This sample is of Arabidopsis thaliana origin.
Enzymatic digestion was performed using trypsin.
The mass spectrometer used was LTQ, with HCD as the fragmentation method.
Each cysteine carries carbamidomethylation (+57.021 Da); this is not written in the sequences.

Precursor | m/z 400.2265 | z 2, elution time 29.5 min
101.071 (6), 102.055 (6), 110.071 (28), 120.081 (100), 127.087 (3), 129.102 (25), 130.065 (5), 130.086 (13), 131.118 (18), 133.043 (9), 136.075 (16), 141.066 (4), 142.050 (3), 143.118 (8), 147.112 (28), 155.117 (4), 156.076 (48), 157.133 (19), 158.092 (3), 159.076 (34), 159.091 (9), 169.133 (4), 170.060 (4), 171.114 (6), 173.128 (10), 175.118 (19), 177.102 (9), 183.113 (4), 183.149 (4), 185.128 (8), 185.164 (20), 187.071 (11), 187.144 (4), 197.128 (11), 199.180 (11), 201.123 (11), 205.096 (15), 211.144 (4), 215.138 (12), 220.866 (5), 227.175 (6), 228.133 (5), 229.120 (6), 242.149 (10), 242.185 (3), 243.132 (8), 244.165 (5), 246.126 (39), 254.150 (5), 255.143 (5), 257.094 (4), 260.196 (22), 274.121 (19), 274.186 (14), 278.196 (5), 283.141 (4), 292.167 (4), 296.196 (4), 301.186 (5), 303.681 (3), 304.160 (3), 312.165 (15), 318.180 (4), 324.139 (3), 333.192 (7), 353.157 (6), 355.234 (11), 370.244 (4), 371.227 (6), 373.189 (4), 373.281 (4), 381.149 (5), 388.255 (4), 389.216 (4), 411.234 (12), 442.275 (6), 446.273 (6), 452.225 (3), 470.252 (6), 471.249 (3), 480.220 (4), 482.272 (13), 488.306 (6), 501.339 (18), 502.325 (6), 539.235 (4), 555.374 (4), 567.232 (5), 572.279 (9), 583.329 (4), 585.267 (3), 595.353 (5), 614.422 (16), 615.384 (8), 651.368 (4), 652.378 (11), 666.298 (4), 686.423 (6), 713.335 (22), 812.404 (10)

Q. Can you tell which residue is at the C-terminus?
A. That is histidine (H).

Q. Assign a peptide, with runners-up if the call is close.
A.
- FGLAVGVH - 99%

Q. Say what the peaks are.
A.
y1: 156.076
y2: 255.143
y3: 312.165
y4: 411.234
y5: 482.272
y6: 595.353
y7: 652.378
b2: 205.096
b3: 318.180
b4: 389.216
a2: 177.102
int AVG: 228.133
int GLA: 242.149
Imm-H: 110.071
Imm-F: 120.081

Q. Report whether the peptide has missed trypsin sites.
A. The peptide contains none.

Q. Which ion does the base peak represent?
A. The ion Imm-F accounts for m/z 120.081: the immonium ion of phenylalanine.